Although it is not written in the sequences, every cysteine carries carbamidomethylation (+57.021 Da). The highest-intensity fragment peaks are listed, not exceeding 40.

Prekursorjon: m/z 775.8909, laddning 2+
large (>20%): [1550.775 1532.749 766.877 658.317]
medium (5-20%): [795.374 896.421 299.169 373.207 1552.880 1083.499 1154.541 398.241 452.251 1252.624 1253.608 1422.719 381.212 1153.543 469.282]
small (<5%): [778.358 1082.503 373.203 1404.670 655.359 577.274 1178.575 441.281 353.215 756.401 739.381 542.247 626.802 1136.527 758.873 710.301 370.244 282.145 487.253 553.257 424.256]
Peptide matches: {"QGLVAWTHGNNPEK": 0.99}
Mods: none
Formula: C68H103N21O21
Monoisotopic mass: 1549.7637 Da
Precursor mass error: +2.3 ppm
Backbone bonds with an ion: 10 of 13
Measured neutral mass: 1549.767 Da
Peptide ends: one end was not made by the enzyme
Interpreted peaks: 282.145 -> b3-NH3, 299.169 -> b3, 370.244 -> a4, 373.207 -> y3, 381.212 -> b4-NH3, 398.241 -> b4, 441.281 -> a5, 452.251 -> b5-NH3, 469.282 -> b5, 487.253 -> y4, 577.274 -> y10²⁺, 626.802 -> y11²⁺, 655.359 -> b6, 658.317 -> y6, 739.381 -> b7-NH3, 756.401 -> b7, 766.877 -> p-H2O²⁺, 778.358 -> y7-NH3, 795.374 -> y7, 896.421 -> y8, 1082.503 -> y9, 1136.527 -> y10-NH3, 1153.543 -> y10, 1178.575 -> b11, 1252.624 -> y11, 1404.670 -> b13, 1422.719 -> y13, 1550.775 -> p

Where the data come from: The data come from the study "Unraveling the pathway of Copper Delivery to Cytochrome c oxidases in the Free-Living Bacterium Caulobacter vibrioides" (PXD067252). Organism: Caulobacter vibrioides NA1000. Conditions of this sample: strain: NA1000; material: whole cells. Proteins were cut into peptides with trypsin. Instrument | timsTOF Pro.